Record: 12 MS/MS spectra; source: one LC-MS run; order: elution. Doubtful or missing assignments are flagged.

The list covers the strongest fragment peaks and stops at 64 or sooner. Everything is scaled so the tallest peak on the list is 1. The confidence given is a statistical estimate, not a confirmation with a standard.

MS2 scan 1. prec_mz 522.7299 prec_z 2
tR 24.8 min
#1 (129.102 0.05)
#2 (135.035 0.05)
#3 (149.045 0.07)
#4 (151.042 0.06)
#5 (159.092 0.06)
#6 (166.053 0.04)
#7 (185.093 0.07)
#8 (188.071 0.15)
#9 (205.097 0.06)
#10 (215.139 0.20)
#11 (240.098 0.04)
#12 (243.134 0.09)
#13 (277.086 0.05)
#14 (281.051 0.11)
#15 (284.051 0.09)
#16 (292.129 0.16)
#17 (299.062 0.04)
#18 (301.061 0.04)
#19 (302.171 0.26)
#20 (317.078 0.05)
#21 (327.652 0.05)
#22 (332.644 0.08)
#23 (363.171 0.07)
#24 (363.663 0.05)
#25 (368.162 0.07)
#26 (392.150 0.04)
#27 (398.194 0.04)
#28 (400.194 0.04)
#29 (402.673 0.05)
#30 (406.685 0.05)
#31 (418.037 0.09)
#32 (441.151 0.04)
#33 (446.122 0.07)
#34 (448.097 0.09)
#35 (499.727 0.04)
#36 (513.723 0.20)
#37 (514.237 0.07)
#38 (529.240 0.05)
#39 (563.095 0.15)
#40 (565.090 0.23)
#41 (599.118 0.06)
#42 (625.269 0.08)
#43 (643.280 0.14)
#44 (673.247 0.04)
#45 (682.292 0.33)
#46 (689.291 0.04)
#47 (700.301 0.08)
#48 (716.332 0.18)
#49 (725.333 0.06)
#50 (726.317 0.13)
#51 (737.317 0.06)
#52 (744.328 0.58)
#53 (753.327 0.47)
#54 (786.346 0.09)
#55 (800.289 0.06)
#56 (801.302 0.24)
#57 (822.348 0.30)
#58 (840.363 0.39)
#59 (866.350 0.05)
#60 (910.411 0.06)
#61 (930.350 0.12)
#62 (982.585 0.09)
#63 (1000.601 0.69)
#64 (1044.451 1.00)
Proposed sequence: ESRDHGASW
P(correct): 80%
Fragment matches:
p 1044.451
b_7 753.327
b_8 840.363
b_6 682.292
b_8-H2O 822.348
p-H2O 2+ 513.723
y_2 292.129
b_6-H2O 2+ 332.644
b_5 625.269
b_7-H2O 2+ 368.162
y_3 363.171
y_1 205.097
W immonium 159.092
a_7 725.333

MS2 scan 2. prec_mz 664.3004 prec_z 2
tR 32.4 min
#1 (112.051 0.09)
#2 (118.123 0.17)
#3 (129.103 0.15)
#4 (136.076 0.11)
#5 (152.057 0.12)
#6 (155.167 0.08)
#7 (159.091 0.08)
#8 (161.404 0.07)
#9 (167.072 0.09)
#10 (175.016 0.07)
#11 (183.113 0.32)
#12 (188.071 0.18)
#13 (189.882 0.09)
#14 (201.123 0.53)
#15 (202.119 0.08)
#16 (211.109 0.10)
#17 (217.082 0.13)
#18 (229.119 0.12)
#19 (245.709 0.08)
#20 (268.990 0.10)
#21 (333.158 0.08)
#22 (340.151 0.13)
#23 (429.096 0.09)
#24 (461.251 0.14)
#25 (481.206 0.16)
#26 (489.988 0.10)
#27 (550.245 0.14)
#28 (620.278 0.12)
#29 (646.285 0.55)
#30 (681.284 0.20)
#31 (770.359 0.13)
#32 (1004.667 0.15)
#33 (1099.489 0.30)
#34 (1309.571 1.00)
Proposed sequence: none found

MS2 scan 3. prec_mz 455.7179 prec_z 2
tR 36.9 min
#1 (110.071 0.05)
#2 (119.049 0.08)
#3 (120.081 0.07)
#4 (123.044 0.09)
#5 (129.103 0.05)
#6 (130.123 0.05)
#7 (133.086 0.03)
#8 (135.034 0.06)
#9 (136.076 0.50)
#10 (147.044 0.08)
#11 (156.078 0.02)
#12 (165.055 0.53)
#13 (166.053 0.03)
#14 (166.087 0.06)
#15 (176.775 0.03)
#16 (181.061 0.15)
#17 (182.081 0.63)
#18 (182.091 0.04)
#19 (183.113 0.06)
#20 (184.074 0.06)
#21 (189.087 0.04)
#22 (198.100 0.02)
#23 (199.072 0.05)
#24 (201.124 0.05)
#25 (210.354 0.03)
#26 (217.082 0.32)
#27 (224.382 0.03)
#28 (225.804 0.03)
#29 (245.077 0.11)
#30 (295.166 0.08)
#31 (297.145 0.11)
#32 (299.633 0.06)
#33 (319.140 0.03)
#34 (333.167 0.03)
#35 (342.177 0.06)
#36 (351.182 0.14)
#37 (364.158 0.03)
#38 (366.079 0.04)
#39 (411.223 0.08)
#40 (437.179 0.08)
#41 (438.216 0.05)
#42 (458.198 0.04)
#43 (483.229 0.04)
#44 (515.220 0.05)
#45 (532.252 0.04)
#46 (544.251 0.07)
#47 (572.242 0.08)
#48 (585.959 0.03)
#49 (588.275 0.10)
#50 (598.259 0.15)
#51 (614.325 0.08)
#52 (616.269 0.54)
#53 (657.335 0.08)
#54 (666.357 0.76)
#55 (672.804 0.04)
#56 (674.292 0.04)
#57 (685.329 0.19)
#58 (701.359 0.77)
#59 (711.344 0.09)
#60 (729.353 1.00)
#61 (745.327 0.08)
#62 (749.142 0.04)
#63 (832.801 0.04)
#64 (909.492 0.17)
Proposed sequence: DEGRGTLY
P(correct): 95%
Fragment matches:
b_7 729.353
a_7 701.359
y_6 666.357
y_1 182.081
b_6 616.269
Y immonium 136.076
a_2 217.082
b_6-H2O 598.259
b_2 245.077
a_6 588.275
b_7-H2O 711.344
y_2 295.166
b_6-H2O 2+ 299.633
b_5 515.220
b_4 458.198

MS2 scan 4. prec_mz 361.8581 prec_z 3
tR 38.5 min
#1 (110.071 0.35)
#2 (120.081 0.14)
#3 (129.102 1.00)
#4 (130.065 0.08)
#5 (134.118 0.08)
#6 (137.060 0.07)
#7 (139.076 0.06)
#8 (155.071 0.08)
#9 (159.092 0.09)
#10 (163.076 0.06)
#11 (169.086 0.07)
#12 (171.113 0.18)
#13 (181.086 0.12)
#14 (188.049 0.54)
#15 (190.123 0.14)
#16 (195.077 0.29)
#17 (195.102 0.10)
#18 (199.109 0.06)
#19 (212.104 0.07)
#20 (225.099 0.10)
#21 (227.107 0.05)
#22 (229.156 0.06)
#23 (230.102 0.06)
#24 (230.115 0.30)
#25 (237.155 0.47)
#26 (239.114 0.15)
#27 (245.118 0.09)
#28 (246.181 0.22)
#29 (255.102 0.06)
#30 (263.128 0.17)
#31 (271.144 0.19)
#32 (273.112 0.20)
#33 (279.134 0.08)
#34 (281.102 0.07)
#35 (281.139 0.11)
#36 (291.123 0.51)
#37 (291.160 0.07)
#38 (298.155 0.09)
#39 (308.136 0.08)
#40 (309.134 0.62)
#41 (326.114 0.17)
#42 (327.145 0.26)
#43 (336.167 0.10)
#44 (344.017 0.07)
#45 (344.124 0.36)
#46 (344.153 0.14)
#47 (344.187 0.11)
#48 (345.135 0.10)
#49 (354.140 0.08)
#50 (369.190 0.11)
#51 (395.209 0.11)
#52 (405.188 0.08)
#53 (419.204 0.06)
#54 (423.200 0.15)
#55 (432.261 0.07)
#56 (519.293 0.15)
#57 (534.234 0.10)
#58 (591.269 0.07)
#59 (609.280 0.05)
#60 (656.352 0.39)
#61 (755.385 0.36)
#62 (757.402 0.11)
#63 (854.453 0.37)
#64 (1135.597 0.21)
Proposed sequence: TQPTHSWKV
P(correct): 99%
Fragment matches:
y_5 656.352
y_7 854.453
H immonium 110.071
b_2 230.115
y_2 246.181
y_4 519.293
y_6 757.402
W immonium 159.092
b_2-H2O 212.104
y_3 432.261
y_2-NH3 229.156

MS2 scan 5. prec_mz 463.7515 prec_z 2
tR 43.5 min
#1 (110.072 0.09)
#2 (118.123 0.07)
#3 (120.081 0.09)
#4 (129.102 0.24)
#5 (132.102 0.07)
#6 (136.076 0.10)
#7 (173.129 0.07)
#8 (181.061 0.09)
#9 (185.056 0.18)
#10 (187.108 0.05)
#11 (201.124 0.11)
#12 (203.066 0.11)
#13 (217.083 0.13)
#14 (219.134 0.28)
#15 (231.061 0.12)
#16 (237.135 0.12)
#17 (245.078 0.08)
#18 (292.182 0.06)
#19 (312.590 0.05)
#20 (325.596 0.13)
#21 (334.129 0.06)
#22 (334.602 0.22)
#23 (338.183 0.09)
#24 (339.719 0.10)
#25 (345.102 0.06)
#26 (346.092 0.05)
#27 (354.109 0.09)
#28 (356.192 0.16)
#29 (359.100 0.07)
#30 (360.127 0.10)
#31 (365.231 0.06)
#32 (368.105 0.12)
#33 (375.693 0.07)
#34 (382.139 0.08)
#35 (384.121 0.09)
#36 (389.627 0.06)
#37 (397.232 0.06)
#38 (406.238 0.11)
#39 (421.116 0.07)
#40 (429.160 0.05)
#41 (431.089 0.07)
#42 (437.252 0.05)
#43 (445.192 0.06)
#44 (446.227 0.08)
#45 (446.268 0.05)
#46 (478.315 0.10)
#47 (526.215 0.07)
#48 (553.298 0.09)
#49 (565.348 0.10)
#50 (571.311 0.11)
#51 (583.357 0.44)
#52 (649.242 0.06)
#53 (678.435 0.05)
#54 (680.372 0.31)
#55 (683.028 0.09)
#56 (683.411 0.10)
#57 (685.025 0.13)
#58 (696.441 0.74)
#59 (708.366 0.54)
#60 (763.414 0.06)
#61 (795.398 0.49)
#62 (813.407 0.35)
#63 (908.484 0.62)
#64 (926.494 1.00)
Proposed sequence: DDLKVHSL
P(correct): 95%
Fragment matches:
p 926.494
y_6 696.441
b_6 708.366
b_7 795.398
y_5 583.357
a_6 680.372
y_2 219.134
y_3 356.192
int. VH 237.135
b_2 231.061
b_5 571.311
a_2 203.066
y_2-H2O 201.124
y_7 2+ 406.238
y_5-H2O 565.348
y_6-H2O 2+ 339.719
int. LKVH 478.315
y_3-H2O 338.183
b_5-H2O 553.298
H immonium 110.072
y_1 132.102
y_5 2+ 292.182
int. KVH 365.231
y_7-H2O 2+ 397.232
y_6-H2O 678.435
y_4-H2O 437.252

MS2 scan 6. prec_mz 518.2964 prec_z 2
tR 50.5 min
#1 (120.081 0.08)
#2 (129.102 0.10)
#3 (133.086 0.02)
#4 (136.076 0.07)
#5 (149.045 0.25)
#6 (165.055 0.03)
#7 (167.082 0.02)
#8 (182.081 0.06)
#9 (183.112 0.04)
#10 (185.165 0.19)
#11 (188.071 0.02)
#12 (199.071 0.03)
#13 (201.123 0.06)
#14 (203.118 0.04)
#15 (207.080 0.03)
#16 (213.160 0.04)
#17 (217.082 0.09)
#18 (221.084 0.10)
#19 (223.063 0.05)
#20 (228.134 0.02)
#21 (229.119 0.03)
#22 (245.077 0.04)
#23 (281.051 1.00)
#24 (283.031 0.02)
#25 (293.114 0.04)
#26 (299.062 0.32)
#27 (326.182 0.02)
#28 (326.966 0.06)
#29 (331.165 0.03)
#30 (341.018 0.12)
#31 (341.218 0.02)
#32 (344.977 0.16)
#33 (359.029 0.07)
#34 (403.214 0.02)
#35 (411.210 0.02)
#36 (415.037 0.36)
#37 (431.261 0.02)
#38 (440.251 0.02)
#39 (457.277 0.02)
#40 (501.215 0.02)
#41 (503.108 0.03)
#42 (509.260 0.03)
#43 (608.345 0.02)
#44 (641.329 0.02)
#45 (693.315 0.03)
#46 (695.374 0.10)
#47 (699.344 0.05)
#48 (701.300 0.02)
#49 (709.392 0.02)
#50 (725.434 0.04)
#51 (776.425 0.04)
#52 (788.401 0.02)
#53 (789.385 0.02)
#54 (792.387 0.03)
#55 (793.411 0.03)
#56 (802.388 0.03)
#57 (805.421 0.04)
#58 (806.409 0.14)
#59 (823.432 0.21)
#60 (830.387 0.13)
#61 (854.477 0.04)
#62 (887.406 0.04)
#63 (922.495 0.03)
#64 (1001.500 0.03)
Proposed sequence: IVQSKINSF
P(correct): 85%
Fragment matches:
y_7 823.432
a_2 185.165
y_7-NH3 806.409
y_6 695.374
F immonium 120.081
b_2 213.160
y_7-H2O 805.421
y_8 922.495
y_5 608.345
b_3 341.218
y_7-H2O 2+ 403.214

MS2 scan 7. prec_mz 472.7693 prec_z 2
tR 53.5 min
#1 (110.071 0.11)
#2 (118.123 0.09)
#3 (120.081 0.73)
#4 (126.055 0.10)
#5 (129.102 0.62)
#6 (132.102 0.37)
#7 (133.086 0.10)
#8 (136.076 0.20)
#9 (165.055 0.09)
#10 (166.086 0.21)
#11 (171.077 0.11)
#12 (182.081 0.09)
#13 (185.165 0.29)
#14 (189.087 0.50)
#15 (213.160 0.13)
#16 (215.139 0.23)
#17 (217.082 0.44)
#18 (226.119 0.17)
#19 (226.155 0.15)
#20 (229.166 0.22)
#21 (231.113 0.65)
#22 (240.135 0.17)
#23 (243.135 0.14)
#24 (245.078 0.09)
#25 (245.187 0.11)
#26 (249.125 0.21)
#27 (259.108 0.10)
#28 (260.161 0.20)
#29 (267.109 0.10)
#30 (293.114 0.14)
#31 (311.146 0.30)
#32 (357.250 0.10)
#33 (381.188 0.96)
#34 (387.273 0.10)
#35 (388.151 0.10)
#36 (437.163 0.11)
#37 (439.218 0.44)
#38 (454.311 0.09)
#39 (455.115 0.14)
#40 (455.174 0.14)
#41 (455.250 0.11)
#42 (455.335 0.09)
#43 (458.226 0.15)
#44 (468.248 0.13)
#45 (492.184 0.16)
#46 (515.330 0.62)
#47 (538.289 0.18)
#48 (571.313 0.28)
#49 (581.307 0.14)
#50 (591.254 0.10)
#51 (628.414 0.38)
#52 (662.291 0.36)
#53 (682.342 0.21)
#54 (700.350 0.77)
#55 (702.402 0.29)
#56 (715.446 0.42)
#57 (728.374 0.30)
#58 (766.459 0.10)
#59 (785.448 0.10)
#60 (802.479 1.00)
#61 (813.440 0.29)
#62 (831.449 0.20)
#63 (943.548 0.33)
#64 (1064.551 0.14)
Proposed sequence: IEKEAEIL
P(correct): 80%
Close rivals: LEEKAELL (prob. 5%)
Fragment matches, taking the likeliest candidate:
b_6 700.350
y_1 132.102
y_6 702.402
b_7 813.440
b_5 571.313
a_2 215.139
b_6-H2O 682.342
y_7 831.449
b_2 243.135
y_2 245.187
Likely co-fragmented peptide: AASSIQRVL (2+, m/z 472.78): y_3 387.273, y_4 515.330, y_5 628.414, y_6 715.446, y_7 802.479

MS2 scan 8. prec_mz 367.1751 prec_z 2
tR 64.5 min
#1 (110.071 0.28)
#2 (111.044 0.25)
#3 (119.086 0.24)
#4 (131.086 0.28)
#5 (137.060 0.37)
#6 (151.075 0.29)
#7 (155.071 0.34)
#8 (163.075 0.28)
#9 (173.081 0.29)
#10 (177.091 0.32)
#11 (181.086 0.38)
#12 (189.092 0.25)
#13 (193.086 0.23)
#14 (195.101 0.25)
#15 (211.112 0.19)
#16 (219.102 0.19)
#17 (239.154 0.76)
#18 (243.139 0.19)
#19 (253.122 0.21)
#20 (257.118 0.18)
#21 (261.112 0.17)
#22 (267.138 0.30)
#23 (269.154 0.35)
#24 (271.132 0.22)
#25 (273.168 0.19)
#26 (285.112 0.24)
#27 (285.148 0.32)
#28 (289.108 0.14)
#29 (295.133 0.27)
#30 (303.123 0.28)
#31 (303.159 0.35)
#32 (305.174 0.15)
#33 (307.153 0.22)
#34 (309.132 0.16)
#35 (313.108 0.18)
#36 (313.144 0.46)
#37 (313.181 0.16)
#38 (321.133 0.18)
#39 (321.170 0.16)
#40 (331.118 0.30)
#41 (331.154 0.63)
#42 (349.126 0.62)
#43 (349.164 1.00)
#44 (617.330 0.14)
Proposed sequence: no reliable match

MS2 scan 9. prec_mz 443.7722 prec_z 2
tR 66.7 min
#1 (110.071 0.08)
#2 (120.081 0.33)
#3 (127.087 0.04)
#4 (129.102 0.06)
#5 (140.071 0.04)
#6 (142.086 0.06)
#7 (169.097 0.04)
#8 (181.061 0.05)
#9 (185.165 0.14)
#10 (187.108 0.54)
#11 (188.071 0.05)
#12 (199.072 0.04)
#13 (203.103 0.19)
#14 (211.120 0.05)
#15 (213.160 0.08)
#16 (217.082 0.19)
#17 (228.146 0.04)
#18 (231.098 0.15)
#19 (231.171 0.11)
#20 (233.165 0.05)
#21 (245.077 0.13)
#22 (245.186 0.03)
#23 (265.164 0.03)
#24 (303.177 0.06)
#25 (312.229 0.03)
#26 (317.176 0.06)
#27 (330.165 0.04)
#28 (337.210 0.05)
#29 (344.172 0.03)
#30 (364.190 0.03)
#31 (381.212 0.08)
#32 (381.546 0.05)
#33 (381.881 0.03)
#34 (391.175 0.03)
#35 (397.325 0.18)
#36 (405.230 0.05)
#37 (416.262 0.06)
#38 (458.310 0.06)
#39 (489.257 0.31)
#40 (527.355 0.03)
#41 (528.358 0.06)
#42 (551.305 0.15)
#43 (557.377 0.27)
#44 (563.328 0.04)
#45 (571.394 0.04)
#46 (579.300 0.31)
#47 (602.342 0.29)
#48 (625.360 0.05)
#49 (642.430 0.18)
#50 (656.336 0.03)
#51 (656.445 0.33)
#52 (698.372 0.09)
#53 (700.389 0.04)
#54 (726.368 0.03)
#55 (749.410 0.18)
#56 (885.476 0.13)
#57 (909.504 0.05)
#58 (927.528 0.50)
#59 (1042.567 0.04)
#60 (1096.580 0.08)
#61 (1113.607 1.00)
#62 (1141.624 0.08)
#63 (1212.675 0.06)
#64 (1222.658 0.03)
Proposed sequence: no peptide assigned
Some peaks fit a peptide that may have been co-isolated: DVARHFIQRW (3+, m/z 443.24): y_3 489.257, b_5 579.300, y_4 602.342, b_6 726.368, y_5 749.410, y_7 1042.567, y_8 1113.607, y_9 1212.675

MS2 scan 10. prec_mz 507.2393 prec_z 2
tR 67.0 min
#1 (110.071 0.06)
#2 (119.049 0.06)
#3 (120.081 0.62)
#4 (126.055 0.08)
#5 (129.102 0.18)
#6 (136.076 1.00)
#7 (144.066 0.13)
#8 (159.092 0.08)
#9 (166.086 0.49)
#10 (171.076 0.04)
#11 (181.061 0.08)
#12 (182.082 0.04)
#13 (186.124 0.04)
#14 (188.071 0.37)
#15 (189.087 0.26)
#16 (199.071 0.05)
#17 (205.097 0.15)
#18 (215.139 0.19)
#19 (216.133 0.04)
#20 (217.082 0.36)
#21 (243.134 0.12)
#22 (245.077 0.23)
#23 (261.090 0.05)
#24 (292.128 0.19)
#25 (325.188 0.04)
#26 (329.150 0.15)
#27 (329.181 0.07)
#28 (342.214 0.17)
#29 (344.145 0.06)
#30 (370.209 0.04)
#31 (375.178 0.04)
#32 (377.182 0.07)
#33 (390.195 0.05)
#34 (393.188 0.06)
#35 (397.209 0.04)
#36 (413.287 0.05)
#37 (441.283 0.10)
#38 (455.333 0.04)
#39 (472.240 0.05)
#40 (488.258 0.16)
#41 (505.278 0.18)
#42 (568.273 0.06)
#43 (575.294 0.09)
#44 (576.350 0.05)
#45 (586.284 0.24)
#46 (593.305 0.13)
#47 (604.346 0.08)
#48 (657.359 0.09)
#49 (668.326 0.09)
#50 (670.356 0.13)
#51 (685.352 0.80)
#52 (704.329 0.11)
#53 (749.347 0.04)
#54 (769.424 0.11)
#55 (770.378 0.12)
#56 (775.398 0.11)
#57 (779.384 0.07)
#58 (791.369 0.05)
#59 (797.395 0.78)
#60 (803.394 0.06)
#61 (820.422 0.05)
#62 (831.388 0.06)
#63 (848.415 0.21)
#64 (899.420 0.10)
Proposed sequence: DTPGHTLSW
P(correct): 70%
Fragment matches:
y_7 797.395
b_2 217.082
a_2 189.087
y_2 292.128
y_4-H2O 488.258
y_1 205.097
int. PGHTLS 593.305
b_7-H2O 704.329
W immonium 159.092
y_7-H2O 779.384
int. TPGH 393.188
H immonium 110.071
b_2-H2O 199.071
y_7-H2O 2+ 390.195
b_8-H2O 791.369
Likely co-fragmented peptide: DEVKNVYF (2+, m/z 507.25): y_1 166.086, b_2 245.077, y_2 329.150, b_3 344.145, b_4 472.240, b_5 586.284, y_5 670.356, b_6 685.352, y_6 769.424, b_7 848.415

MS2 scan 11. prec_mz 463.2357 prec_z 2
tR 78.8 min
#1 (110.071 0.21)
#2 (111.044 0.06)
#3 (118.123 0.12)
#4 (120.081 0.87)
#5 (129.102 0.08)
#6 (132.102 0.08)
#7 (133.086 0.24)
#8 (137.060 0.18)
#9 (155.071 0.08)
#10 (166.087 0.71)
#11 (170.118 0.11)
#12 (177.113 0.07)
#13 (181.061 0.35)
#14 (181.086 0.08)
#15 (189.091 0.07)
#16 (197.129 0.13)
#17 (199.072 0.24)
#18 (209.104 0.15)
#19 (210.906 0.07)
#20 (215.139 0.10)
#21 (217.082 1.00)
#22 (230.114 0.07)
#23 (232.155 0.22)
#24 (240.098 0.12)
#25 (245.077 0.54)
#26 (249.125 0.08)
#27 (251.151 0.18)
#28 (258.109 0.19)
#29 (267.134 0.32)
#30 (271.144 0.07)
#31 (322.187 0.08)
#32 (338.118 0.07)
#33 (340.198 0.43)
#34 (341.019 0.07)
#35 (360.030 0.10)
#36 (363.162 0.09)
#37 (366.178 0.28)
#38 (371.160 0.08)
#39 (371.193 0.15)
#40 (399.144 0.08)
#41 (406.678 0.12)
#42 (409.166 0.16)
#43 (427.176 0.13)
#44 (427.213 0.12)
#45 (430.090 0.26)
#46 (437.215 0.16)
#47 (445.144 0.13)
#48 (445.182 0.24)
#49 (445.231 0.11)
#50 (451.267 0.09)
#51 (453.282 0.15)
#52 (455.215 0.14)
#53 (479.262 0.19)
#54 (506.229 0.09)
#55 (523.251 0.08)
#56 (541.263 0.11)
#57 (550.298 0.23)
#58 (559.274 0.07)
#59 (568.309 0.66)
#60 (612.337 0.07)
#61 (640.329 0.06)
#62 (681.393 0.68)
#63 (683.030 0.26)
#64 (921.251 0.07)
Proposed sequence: DEIDLHAL
P(correct): 95%
Fragment matches:
a_2 217.082
y_6 681.393
y_5 568.309
b_2 245.077
y_3 340.198
int. DLH 366.178
y_5-H2O 550.298
H immonium 110.071
int. IDLH 479.262
int. DLHA 437.215
y_4 453.282
y_3-H2O 322.187
y_1 132.102

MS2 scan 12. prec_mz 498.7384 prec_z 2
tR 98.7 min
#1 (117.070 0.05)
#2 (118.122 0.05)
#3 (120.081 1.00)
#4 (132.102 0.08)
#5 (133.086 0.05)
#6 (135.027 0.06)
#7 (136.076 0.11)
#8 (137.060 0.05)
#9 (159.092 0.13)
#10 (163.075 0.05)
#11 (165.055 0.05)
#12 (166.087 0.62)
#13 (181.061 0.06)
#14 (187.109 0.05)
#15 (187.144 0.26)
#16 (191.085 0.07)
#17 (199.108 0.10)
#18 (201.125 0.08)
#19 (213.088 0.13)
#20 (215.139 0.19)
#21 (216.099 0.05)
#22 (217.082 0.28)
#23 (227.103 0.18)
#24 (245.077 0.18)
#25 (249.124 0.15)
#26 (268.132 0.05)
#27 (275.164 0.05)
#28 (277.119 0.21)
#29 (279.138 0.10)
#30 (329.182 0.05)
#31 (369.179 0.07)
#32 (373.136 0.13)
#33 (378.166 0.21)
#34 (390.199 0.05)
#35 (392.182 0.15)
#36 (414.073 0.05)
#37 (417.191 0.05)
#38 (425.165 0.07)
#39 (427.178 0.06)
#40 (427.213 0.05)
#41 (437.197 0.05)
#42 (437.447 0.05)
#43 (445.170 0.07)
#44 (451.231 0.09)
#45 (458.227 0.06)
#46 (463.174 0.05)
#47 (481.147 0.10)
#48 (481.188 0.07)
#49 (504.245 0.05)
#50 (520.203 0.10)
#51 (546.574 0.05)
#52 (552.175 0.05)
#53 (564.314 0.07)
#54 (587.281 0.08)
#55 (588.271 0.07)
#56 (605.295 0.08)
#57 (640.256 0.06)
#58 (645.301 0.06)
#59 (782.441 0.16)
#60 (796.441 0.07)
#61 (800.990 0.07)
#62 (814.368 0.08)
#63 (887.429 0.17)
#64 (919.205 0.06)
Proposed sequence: FELNTPEF
P(correct): 80%
Fragment matches:
F immonium 120.081
y_1 166.087
b_2 277.119
a_2 249.124
y_3 392.182
b_7-NH3 814.368
b_5-H2O 587.281
b_5 605.295
b_5-NH3 588.271
int. ELNT 458.227
b_4 504.245
int. LNT 329.182
b_3 390.199

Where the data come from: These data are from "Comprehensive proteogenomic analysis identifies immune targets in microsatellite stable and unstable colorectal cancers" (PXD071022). In terms of species, the sample is from Homo sapiens. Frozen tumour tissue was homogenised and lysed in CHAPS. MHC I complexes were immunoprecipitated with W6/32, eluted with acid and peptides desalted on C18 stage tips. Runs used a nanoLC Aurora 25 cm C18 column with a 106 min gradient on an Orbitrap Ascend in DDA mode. Which protease was used? None; the peptides were measured undigested. MS/MS acquired on Orbitrap Ascend.